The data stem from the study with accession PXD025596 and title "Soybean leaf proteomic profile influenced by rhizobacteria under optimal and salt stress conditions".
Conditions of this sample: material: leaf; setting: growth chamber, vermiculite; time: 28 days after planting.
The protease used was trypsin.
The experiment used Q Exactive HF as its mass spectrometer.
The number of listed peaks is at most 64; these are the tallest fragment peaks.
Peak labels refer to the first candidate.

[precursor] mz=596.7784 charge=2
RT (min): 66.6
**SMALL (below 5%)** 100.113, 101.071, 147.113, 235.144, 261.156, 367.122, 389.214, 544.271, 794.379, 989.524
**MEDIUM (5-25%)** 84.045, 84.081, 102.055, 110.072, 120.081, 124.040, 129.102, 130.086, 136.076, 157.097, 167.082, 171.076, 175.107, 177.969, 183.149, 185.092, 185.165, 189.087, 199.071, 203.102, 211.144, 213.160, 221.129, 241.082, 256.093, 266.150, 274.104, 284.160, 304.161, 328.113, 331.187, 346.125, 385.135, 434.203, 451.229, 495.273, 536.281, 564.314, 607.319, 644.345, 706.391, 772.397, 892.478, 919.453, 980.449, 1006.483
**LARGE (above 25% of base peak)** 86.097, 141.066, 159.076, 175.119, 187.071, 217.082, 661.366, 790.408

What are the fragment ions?
y(1) (175.119); y(2) (304.161); y(3) (451.229); y(4) (564.314); y(5) (661.366); y(5)²⁺ (331.187); y(6) (790.408); y(7) (919.453); y(8) (1006.483); b(2) (187.071); b(3) (274.104); y(3)-NH3 (434.203); y(5)-NH3 (644.345); y(6)-H2O (772.397); b(3)-H2O (256.093); b(4)-H2O (385.135); a(2) (159.076); PI-CO internal (183.149); ES-CO internal (189.087); ES-H2O internal (199.071); PI internal (211.144); ES internal (217.082); ESE-H2O internal (328.113); ESE internal (346.125); imm. E-H2O (84.045); imm. L/I (86.097); imm. E (102.055); imm. F (120.081)

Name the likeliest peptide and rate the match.
GESEEPIFER
Est. probability: 99%
Probable co-eluting peptide: TTPSVVAFNQK (2+, m/z 596.32): y(1) (147.113); b(2) (203.102); y(3) (389.214); y(4) (536.281); y(5) (607.319); y(6) (706.391)